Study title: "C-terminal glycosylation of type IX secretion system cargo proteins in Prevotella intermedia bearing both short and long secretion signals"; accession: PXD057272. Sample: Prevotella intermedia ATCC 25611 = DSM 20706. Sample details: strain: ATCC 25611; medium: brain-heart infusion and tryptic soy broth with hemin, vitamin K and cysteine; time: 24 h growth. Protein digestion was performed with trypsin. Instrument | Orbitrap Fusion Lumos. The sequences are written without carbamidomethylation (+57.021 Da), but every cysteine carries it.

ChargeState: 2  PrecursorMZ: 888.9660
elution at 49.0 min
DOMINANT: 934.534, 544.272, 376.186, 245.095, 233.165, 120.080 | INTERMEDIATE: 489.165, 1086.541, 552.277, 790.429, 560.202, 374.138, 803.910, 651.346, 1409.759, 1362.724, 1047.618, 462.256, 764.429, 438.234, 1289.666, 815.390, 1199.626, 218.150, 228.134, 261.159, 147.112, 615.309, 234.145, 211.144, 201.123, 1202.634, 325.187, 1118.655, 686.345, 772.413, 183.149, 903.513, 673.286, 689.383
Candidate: GIPM[Oxidation]EDAIGLIVNGYAK - confident
Mods: oxidation on M4
Chemical formula: C79H129N19O25S
Monoisotopic mass: 1775.9128 Da
Bonds covered: 11 of 16
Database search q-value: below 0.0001
Order not shown by the fragments: G1-I2, P3-M4, E5-D6, G9-L10, G14-Y15
Peak labels:
- y1, 147.112
- y2-NH3, 201.123
- y2, 218.150
- PM[Oxidation]E internal, 374.138
- y4, 438.234
- PM[Oxidation]ED internal, 489.165
- y5, 552.277
- PM[Oxidation]EDA internal, 560.202
- y6, 651.346
- PM[Oxidation]EDAI internal, 673.286
- y7, 764.429
- y15²⁺, 803.910
- y9, 934.534
- y10, 1047.618
- y11, 1118.655
- y13, 1362.724
Apparently also in the isolation window: FLDLSGNQLTNIDLSK, charge 2, m/z 889.47; its peaks: y2 234.145, b2 261.159, b3 376.186, y4 462.256, y6 689.383, y7 790.429, y8 903.513, y11 1202.634, y12 1289.666